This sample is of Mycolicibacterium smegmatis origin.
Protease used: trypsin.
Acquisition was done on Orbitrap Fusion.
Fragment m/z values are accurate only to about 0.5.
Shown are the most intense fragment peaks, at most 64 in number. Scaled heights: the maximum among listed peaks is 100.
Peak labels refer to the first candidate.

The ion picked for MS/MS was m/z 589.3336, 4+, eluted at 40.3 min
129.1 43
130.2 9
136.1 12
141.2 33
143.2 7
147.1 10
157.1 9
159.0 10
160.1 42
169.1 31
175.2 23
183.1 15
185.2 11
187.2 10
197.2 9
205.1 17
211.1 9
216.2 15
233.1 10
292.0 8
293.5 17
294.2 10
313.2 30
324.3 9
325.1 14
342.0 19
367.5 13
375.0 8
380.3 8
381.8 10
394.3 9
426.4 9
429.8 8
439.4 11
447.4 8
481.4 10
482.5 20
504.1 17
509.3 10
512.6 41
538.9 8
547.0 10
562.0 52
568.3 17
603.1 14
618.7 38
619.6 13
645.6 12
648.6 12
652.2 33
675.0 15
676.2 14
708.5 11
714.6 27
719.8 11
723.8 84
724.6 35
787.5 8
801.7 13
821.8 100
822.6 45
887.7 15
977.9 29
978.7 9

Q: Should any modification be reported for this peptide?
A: None to report.

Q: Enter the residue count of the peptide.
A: Length: 23 residues.

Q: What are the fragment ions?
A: y1 at 175.2, a2 at 205.1, b2 at 233.1, y2-H2O at 313.2, y3-H2O at 426.4, y10++ at 512.6, y11++ at 562.0, y12++ at 618.7, y19+++ at 652.2, y13++ at 675.0, b15-H2O++ or y14-H2O++ at 714.6, y14++ or b15++ at 723.8, y16++ at 821.8, y19++ at 977.9

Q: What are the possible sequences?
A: MTPAPSKPVPILVGGHADAALRR
Conf.: high
Alternative assignments: none in contention

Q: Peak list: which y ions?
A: y1, y10, y11, y12, y13, y16 and y19.

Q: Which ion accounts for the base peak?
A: The identity of the m/z 821.8 peak is y16++: the last 16 residues (PVPILVGGHADAALRR), charge 2+.

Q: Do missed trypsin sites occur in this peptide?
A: No cut occurred after R22, so the count is 1.

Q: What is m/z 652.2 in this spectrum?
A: The peak at m/z 652.2 is assigned to y19+++, which represents the last 19 residues (PSKPVPILVGGHADAALRR), charge 3+.